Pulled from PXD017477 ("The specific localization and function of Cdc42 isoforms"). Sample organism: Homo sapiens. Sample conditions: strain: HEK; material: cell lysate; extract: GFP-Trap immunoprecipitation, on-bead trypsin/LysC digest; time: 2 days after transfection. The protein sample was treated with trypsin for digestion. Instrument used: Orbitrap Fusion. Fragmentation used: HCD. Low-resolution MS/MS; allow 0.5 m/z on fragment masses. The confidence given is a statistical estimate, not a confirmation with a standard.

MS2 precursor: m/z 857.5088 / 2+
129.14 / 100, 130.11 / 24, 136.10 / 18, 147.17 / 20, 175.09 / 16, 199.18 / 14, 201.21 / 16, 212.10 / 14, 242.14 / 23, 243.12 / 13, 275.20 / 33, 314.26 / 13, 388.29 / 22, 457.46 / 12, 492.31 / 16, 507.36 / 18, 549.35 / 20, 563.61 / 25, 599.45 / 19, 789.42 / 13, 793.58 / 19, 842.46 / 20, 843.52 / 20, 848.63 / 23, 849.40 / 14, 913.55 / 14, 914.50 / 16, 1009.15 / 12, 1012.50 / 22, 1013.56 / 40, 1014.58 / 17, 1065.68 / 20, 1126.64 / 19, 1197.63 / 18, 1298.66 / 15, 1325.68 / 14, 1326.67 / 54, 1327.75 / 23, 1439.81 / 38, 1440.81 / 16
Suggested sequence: no reliable match
Precursor neutral mass: 1713.003 Da